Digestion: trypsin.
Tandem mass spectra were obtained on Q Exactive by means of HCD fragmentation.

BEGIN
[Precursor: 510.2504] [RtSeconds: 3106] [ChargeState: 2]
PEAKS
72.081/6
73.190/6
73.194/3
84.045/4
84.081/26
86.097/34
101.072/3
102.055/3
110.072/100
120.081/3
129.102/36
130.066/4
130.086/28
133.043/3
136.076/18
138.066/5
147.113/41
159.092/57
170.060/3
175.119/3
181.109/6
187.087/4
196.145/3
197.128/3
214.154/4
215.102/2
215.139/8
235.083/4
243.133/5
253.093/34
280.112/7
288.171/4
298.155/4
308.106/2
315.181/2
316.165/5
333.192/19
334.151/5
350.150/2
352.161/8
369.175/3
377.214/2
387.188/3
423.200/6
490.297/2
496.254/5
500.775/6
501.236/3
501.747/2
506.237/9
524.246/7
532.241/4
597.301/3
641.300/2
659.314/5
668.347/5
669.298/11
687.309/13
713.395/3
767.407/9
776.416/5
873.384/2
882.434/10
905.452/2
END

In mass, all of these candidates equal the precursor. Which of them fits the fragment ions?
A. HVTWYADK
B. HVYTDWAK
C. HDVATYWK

Answer: C
Matched b and y fragment ions: 3 for A, 4 for B and 13 for C.

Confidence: 0.99
Peak identities: y1 147.113 | y2 333.192 | y3 496.254 | y4 597.301 | y5 668.347 | y6 767.407 | y7 882.434 | b2 253.093 | b3 352.161 | b4 423.200 | b5 524.246 | b6 687.309 | b7 873.384 | y1-H2O 129.102 | y1-NH3 130.086 | y2-H2O 315.181 | y2-NH3 316.165 | b2-H2O 235.083 | b3-H2O 334.151 | b5-H2O 506.237 | b6-H2O 669.298 | a6 659.314 | int DV 215.102 | int YW 350.150 | int DVAT 387.188 | imm. V 72.081 | imm. K-NH3 84.081 | imm. H 110.072 | imm. Y 136.076 | imm. W 159.092